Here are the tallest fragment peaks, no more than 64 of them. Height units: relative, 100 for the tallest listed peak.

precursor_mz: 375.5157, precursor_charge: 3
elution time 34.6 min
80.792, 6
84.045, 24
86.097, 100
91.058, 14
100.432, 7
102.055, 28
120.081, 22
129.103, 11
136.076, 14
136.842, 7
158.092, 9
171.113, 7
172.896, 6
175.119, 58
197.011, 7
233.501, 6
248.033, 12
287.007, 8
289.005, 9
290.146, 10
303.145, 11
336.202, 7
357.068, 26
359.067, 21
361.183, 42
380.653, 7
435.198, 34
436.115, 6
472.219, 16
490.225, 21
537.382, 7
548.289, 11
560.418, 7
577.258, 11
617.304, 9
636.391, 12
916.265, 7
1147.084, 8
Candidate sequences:
1) YRDLSEADR	99%
Modified residues: none
Formula: C46H73N15O18
Precursor mass error: -0.5 ppm
Explained intensity: 63%
Bond coverage: 6 of 8
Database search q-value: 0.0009
Species: Chlamydomonas reinhardtii
Observed mass: 1123.525 Da
Order not fixed by the main ion series: Y1-D3
Interpreted peaks: 84.045 imm(E-H2O), 86.097 imm(L/I), 102.055 imm(E), 136.076 imm(Y), 158.092 y1-NH3, 175.119 y1, 290.146 y2, 303.145 b2-NH3, 361.183 y3, 435.198 b3, 472.219 y4-H2O, 490.225 y4, 548.289 b4, 577.258 y5, 617.304 b5-H2O

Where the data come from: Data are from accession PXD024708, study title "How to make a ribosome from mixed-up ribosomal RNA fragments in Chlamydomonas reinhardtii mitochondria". Organism: Chlamydomonas reinhardtii. The study characterises the mitochondrial ribosome of the green alga Chlamydomonas reinhardtii by biochemistry, cryo-EM, cryo-ET and amiRNA knockdowns. Mitoribosomes were isolated from purified mitochondria by sucrose density gradients, and gradient fractions were analysed by nanoLC-MS/MS to identify their protein composition. Only one run is deposited here. The proteins underwent trypsin digestion. Analysis was carried out on Q Exactive.